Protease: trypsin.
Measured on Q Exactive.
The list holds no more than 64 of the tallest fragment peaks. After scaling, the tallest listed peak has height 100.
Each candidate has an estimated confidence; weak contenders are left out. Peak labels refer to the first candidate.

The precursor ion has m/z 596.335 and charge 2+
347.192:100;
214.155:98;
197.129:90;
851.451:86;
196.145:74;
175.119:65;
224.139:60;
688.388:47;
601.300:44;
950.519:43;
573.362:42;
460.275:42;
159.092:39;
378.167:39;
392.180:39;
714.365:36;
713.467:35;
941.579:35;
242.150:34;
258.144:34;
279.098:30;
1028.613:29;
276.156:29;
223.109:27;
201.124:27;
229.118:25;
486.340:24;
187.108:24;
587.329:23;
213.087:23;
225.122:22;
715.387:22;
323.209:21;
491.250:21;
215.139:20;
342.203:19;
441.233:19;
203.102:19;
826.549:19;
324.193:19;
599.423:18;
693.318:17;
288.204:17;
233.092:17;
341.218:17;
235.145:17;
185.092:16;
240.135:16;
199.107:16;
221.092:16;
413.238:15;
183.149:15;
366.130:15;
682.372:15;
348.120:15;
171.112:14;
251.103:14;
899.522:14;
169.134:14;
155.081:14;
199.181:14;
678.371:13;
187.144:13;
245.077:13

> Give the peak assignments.
214.155 a2; 224.139 b2-H2O; 225.122 b2-NH3; 242.150 b2; 258.144 y2-H2O; 276.156 y2; 323.209 b3-H2O; 324.193 b3-NH3; 341.218 b3; 342.203 internal DLI; 347.192 y3; 378.167 internal VYD; 392.180 internal YDL; 413.238 internal DLIA; 460.275 y4; 491.250 internal LVYD; 573.362 y5; 587.329 precursor-H2O 2+; 601.300 b5-H2O; 688.388 y6; 851.451 y7; 950.519 y8

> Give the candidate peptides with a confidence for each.
QLVYDLIAEK, 0.99

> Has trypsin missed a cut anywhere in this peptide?
None were missed.